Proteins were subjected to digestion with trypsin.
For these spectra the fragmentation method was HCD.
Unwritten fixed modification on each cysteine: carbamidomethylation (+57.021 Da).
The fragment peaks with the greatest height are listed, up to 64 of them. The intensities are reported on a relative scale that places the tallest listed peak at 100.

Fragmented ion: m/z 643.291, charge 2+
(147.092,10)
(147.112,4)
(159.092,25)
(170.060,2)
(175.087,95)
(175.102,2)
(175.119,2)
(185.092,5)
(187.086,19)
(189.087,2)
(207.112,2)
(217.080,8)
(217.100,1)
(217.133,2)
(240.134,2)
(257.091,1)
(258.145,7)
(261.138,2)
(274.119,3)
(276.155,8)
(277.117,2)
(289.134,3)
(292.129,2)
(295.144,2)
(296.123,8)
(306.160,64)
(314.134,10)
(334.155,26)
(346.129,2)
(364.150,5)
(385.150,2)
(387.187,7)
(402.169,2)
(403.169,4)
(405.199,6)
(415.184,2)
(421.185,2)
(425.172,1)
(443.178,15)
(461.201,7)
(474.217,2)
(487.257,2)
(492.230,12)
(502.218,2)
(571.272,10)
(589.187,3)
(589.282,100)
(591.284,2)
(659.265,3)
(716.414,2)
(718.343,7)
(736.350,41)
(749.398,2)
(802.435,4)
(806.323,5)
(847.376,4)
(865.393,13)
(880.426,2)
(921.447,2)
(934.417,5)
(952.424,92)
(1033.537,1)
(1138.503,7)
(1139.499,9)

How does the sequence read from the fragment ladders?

The precursor ion at m/z 643.291 carries charge 2+, so its neutral mass is 1284.567 Da.

y series, reading in from the C-terminus, initial value water plus a proton (19.018):
y1 147.112: +128.094 = K
y2 276.155: +129.043 = E
y3 405.199: +129.044 = E
y4 492.230: +87.031 = S
y5 589.282: +97.052 = P
y6 736.350: +147.068 = F
y7 865.393: +129.043 = E
y8 952.424: +87.031 = S
y9 1138.503: +186.079 = W
From the last y ion up to MH+: 147.07 = F

b series from the N-terminal end, starting value H+ (1.007):
b2 334.155: +333.148 = possibly F + W
b3 421.185: +87.030 = S

Result: FWSEFPSEEK, 1284.566 Da (calculated).

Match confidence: confident
Fragment annotation:
147.11	y1
159.09	imm. W
185.09	PS internal
189.09	SE-CO internal
217.08	SE internal
258.15	y2-H2O
274.12	WS internal
276.16	y2
277.12	EF internal
295.14	y5(2+)
296.12	PSE-H2O internal
306.16	a2
314.13	PSE internal
334.16	b2
364.15	SEF internal
387.19	y3-H2O
405.20	y3
421.19	b3
443.18	PSEE internal
461.20	SEFP internal
474.22	y4-H2O
492.23	y4
571.27	y5-H2O
589.28	y5
718.34	y6-H2O
736.35	y6
847.38	y7-H2O
865.39	y7
934.42	y8-H2O
952.42	y8
1138.50	y9
1139.50	y9 13C